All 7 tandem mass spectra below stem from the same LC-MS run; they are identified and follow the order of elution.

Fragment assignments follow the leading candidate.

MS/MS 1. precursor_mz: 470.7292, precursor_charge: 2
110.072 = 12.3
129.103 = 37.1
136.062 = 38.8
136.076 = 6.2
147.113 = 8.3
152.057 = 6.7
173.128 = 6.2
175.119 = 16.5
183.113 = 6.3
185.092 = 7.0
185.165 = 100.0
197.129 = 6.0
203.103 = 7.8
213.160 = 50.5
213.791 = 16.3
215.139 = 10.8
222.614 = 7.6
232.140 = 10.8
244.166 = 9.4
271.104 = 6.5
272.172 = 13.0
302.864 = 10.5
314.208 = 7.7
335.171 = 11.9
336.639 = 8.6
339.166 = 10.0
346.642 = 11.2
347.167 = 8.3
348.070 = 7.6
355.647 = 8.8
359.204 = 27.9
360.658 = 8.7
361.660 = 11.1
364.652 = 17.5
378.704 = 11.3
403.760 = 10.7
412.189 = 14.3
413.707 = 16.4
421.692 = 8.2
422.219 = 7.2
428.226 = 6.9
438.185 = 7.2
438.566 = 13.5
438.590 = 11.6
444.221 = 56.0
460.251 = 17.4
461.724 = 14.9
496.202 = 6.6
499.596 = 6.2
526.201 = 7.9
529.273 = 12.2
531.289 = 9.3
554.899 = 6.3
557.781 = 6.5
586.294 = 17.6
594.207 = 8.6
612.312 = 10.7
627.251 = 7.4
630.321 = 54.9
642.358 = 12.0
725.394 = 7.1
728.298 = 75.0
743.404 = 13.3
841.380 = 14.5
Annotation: 175.119 is y1, 359.204 is y3, 526.201 is y4, 627.251 is y5, 728.298 is y6, 364.652 is y6^2, 841.380 is y7, 213.160 is b2, 314.208 is b3, 428.226 is y4-H3PO4, 529.273 is y5-H3PO4, 630.321 is y6-H3PO4, 355.647 is y6-H2O^2, 743.404 is y7-H3PO4, 412.189 is y7-H2O^2, 185.165 is a2, 461.724 is prec-H2O^2, 185.092 is PS internal, 197.129 is LT-H2O internal, 203.103 is TT internal, 215.139 is LT internal
Proposed sequence: VLTTS[Phospho]PSR, 0.98
Explained intensity: 48%
Bonds covered: 6 of 7
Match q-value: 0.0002
Taxon: Homo sapiens
Residues the ladder does not order: P6-S7

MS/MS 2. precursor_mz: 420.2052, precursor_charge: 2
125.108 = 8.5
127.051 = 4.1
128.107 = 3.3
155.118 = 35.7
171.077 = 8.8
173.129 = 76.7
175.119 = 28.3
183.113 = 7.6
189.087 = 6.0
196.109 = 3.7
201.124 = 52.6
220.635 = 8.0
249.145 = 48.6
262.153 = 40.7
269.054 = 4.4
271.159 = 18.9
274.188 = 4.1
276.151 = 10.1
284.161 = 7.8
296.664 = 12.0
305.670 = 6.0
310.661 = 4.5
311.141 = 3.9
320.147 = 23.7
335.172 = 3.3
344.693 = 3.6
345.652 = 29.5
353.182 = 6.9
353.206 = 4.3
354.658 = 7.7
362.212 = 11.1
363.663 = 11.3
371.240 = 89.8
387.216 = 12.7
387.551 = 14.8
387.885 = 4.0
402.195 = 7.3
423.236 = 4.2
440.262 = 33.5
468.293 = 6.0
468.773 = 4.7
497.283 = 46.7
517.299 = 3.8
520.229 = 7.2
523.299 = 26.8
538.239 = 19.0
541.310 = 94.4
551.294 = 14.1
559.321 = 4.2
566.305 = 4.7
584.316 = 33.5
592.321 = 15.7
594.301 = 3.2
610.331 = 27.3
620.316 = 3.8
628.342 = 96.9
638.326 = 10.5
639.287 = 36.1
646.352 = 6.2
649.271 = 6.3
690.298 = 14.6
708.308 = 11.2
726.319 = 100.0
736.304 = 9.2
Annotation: 175.119 is y1, 274.188 is y2, 371.240 is y3, 538.239 is y4, 639.287 is y5, 320.147 is y5^2, 726.319 is y6, 363.663 is y6^2, 201.124 is b2, 440.262 is y4-H3PO4, 520.229 is y4-H2O, 220.635 is y4-H3PO4^2, 541.310 is y5-H3PO4, 271.159 is y5-H3PO4^2, 311.141 is y5-H2O^2, 628.342 is y6-H3PO4, 708.308 is y6-H2O, 354.658 is y6-H2O^2, 183.113 is b2-H2O, 284.161 is b3-H2O, 173.129 is a2, 171.077 is ST-H2O internal, 189.087 is ST internal, 269.054 is TS[Phospho] internal
Proposed sequence: LSTS[Phospho]PVR, 0.99
Explained intensity: 59%
Bonds covered: 6 of 6
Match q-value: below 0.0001
Taxon: Homo sapiens
Residues the ladder does not order: none

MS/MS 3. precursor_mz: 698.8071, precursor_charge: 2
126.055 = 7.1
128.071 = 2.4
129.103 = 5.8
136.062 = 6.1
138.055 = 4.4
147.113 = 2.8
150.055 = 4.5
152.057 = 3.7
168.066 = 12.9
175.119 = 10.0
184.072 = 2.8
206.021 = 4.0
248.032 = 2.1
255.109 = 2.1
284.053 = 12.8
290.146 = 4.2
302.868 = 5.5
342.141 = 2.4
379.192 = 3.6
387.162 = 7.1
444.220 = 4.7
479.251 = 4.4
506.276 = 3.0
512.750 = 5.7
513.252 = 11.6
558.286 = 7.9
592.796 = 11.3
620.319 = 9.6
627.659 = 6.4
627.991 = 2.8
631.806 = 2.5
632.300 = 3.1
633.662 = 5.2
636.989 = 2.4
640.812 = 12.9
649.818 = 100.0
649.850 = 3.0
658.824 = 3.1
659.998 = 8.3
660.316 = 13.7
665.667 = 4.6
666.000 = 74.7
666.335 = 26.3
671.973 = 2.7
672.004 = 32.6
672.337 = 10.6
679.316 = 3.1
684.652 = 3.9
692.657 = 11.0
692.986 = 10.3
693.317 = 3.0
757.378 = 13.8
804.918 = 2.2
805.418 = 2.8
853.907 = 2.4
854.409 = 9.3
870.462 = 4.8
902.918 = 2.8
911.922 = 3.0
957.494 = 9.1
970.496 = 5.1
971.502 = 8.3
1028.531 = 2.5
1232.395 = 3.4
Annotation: 175.119 is y1, 506.276 is y4, 620.319 is y5, 757.378 is y6, 379.192 is y6^2, 870.462 is y7, 957.494 is y8, 479.251 is y8^2, 1028.531 is y9, 558.286 is y10^2, 592.796 is y11-H3PO4^2, 184.072 is b3-H3PO4, 342.141 is b5-H3PO4, 679.316 is b8-H3PO4, 649.818 is prec-H3PO4^2
Proposed sequence: GGS[Phospho]SASLHNSLMR, 0.95
Explained intensity: 32%
Bonds covered: 8 of 12
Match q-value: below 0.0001
Taxon: Homo sapiens
Residues the ladder does not order: G1-S3, S10-M12

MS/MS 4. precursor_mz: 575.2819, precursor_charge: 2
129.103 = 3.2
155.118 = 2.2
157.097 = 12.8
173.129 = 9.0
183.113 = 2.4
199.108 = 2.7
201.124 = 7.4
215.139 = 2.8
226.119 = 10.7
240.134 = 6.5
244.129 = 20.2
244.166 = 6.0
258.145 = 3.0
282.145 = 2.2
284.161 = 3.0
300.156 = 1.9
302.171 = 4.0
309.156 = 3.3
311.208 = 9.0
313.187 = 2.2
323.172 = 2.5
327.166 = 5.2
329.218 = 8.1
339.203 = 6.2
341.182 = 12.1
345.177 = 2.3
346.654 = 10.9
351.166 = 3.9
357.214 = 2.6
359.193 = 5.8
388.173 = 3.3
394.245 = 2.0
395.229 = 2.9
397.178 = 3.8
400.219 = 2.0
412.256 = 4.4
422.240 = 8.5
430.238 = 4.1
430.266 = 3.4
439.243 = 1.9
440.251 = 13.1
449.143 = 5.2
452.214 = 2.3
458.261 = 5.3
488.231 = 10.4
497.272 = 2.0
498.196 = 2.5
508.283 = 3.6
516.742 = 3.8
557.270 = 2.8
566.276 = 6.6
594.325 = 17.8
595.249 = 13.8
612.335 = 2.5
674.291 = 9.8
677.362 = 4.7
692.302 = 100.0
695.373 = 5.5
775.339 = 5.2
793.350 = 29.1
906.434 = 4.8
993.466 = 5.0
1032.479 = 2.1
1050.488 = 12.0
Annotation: 244.166 is y2, 498.196 is y4, 595.249 is y5, 692.302 is y6, 346.654 is y6^2, 793.350 is y7, 397.178 is y7^2, 906.434 is y8, 993.466 is y9, 1050.488 is y10, 157.097 is b2, 244.129 is b3, 357.214 is b4, 458.261 is b5, 313.187 is y3-H3PO4, 400.219 is y4-H3PO4, 497.272 is y5-H3PO4, 594.325 is y6-H3PO4, 674.291 is y6-H2O, 695.373 is y7-H3PO4, 775.339 is y7-H2O, 388.173 is y7-H2O^2, 488.231 is y9-H2O^2, 1032.479 is y10-H2O, 516.742 is y10-H2O^2, 226.119 is b3-H2O, 339.203 is b4-H2O, 440.251 is b5-H2O, 129.103 is a2, 329.218 is a4, 430.266 is a5, 566.276 is prec-H2O^2, 173.129 is SL-CO internal, 183.113 is SL-H2O internal, 199.108 is TP internal, 201.124 is SL internal, 215.139 is LT internal, 240.134 is GSL-H2O internal, 258.145 is GSL internal, 282.145 is PPS internal, 284.161 is SLT-H2O internal, 302.171 is SLT internal, 359.193 is GSLT internal, 449.143 is PPSS[Phospho] internal
Proposed sequence: VGSLTPPSS[Phospho]PK, 0.90; or VGSLTPPS[Phospho]SPK, 0.10
Positional isomers that this scan does not fully resolve.
Explained intensity: 83%
Bonds covered: 8 of 10
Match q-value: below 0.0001
Taxon: Homo sapiens
Residues the ladder does not order: S8-S9, P10-K11

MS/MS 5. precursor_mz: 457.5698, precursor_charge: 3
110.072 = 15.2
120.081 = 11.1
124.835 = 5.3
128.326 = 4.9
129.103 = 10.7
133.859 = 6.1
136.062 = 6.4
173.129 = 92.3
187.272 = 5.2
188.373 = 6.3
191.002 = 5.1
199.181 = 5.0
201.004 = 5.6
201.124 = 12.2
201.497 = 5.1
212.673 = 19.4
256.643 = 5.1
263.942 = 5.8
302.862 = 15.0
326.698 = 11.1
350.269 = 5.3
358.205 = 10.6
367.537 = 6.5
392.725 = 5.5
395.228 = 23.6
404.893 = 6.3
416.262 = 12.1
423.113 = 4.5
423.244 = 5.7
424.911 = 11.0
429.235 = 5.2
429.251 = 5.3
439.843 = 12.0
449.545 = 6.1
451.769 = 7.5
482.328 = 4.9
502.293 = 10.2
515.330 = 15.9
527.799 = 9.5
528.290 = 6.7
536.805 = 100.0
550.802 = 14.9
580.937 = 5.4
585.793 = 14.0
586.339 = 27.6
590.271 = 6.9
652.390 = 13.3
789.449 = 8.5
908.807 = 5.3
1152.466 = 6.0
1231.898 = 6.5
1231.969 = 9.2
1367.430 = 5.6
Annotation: 416.262 is y3, 515.330 is y4, 652.390 is y5, 326.698 is y5^2, 789.449 is y6, 395.228 is y6^2, 451.769 is y7^2, 502.293 is y8^2, 585.793 is y9^2, 201.124 is b2, 536.805 is y9-H3PO4^2, 586.339 is y10-H3PO4^2, 429.235 is b8-H3PO4^2, 173.129 is a2, 424.911 is prec-H3PO4^3, 110.072 is imm. H
Proposed sequence: TVS[Phospho]TLHHVLQR, 0.95
Explained intensity: 58%
Bonds covered: 7 of 10
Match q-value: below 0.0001
Taxon: Homo sapiens
Residues the ladder does not order: T1-V2, L9-R11

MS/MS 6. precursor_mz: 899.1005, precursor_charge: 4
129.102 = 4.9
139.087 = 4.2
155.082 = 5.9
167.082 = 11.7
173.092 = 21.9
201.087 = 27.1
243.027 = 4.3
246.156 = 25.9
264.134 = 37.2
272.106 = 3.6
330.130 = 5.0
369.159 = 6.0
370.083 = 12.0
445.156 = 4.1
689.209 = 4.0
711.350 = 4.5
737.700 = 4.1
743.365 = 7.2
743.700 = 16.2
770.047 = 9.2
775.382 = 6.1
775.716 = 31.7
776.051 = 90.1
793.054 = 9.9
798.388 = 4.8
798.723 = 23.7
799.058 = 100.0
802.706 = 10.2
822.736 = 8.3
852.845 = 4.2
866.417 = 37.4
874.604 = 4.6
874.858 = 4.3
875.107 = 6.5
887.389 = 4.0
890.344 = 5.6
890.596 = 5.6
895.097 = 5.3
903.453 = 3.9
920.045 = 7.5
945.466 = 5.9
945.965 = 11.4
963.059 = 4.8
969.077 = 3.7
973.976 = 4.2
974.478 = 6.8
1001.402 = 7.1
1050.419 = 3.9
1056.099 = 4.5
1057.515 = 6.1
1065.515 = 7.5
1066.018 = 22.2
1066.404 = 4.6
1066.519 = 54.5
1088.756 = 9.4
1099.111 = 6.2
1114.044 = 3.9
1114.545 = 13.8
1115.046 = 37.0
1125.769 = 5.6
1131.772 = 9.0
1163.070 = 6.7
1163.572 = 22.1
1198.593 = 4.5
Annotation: 246.156 is y2, 920.045 is y24^3, 963.059 is y25^3, 1001.402 is y26^3, 1050.419 is y27^3, 1088.756 is y28^3, 1131.772 is y29^3, 201.087 is b2, 330.130 is b3, 445.156 is b4, 852.845 is y15-H3PO4^2, 689.209 is b6-H2O, 173.092 is a2, 874.604 is prec-H3PO4^4, 874.858 is prec-H3PO4^4 13C, 875.107 is prec-H3PO4^4 13C2
Proposed sequence: AEEDM[Oxidation]DEAIEKGEAEQS[Phospho]EEEADEEDKAEDAR, 0.90
Explained intensity: 17%
Bonds covered: 7 of 30
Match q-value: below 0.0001
Taxon: Homo sapiens
Residues the ladder does not order: A1-E2, A8-D29, A30-R31

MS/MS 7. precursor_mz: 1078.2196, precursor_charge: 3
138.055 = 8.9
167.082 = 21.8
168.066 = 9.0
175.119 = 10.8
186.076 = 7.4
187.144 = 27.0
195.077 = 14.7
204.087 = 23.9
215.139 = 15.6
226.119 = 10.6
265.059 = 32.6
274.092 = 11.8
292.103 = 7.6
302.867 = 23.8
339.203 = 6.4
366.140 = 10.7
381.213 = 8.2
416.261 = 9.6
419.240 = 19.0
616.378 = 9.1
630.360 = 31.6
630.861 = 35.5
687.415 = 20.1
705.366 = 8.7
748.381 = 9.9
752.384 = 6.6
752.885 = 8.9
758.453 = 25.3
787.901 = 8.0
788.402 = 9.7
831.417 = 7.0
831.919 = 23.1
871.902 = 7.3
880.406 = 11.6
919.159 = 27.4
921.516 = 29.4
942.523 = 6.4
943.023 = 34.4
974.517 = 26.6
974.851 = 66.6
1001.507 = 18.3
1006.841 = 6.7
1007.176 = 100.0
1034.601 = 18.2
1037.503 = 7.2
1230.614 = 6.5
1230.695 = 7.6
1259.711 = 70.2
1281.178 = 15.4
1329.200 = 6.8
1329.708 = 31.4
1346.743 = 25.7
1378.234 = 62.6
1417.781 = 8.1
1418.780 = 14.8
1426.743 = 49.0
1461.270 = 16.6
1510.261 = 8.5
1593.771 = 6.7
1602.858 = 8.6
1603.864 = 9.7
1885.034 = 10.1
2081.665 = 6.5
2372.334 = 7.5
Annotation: 175.119 is y1, 416.261 is y3, 616.378 is y5, 687.415 is y6, 758.453 is y7, 921.516 is y8, 1034.601 is y9, 1259.711 is y11, 630.360 is y11^2, 1346.743 is y12, 1417.781 is y13, 1602.858 is y15, 942.523 is y18^2, 1329.200 is y25^2, 1006.841 is y28^3, 215.139 is b2, 1329.708 is y12-NH3, 381.213 is b4-H3PO4, 187.144 is a2, 339.203 is PQL internal, 419.240 is AHLP internal, 630.861 is y11^2 13C, 1603.864 is y15 13C
Proposed sequence: TLPS[Phospho]PPPEEAHLPLAGQASPQLYAASLLQR, 0.98
Explained intensity: 36%
Bonds covered: 14 of 29
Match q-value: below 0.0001
Taxon: Homo sapiens
Residues the ladder does not order: T1-L2, P3-P5, P6-L12, P13-A15, G16-Q17, P20-Q21, S26-L27, L28-Q29

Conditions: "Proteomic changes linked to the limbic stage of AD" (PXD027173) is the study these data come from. The sample under study is from Homo sapiens. Recorded for this sample: material: brain tissue, entorhinal cortex; clinical group: Alzheimer's disease (Braak stage III-IV); extract: Fe(III)-IMAC phosphopeptide enrichment. The digest was prepared with trypsin. Instrument used: Q Exactive HF. Fragmentation used: HCD.